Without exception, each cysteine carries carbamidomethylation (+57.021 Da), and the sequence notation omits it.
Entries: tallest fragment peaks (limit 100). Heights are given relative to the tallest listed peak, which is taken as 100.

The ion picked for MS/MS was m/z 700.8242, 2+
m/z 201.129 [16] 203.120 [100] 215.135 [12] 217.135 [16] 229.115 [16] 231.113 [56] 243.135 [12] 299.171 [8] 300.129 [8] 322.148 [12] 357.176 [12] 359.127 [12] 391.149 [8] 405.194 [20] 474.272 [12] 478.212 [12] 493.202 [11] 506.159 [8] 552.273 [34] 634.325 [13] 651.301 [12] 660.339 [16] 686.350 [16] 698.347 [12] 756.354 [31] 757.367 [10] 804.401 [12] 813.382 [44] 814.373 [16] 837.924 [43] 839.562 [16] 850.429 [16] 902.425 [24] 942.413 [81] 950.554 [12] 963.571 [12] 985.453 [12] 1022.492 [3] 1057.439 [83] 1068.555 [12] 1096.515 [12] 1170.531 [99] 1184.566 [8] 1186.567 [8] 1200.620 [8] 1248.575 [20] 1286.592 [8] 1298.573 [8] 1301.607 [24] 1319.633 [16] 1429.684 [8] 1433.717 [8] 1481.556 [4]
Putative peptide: VMLDEGGFFEEK
Assignment confidence: firm, 99%
Not ruled out: nothing close
Modifications: none | Formula: C63H93N13O21S | Monoisotopic mass: 1399.6330 Da | Bonds covered: 8 of 11 | Observed mass: 1399.634 Da
Annotation: 203.12 a2, 231.11 b2, 405.19 y3, 552.27 y4, 651.30 y11(2+), 756.35 y6, 813.38 y7, 942.41 y8, 1057.44 y9, 1170.53 y10

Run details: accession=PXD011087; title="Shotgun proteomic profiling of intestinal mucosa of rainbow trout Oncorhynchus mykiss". The sample was sourced from Oncorhynchus mykiss. Sample details: material: posterior intestinal mucosa; treatment: mock exposure (sterile tryptic soya broth); time: 3 days post exposure; extract: FASP tryptic digest. The proteins had been digested by trypsin. Mass spectrometer used: TripleTOF 5600.